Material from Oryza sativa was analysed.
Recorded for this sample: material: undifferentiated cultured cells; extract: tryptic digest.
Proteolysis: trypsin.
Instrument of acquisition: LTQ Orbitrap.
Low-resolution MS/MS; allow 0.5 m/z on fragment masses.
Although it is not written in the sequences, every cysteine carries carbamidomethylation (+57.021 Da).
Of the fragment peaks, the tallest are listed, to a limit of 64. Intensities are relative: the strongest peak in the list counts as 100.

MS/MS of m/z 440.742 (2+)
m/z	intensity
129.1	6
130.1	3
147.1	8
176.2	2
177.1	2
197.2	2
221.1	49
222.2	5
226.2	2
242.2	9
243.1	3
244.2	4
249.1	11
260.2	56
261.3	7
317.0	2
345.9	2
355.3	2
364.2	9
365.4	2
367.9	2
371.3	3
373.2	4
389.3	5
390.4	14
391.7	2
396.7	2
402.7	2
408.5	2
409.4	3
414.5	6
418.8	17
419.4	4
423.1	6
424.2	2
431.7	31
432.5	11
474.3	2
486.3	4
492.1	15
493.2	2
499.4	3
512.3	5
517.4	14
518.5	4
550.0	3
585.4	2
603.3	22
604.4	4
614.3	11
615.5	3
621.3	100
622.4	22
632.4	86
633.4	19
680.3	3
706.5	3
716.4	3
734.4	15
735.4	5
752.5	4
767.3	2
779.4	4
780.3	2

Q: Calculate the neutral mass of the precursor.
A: 879.469 Da, the result of (m/z minus 1.00728) times 2.

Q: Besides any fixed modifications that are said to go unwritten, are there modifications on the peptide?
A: No.

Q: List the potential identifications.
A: TFDKEIK
Estimated confidence: 99%

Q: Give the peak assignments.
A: 129.1 y1-H2O, 147.1 y1, 221.1 a2, 242.2 y2-H2O, 249.1 b2, 260.2 y2, 364.2 b3, 365.4 b3 13C, 371.3 y3-H2O, 389.3 y3, 390.4 y6++, 431.7 precursor-H2O++, 492.1 b4, 493.2 b4 13C, 499.4 y4-H2O, 517.4 y4, 518.5 y4 13C, 603.3 b5-H2O, 614.3 y5-H2O, 615.5 y5-H2O 13C, 621.3 b5, 622.4 b5 13C, 632.4 y5, 633.4 y5 13C, 716.4 b6-H2O, 734.4 b6, 735.4 b6 13C, 779.4 y6, 780.3 y6 13C

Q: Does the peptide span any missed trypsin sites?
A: missed=1; after K4.

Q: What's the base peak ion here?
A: m/z 621.3 corresponds to b5, i.e. the first 5 residues (TFDKE), charge 1+.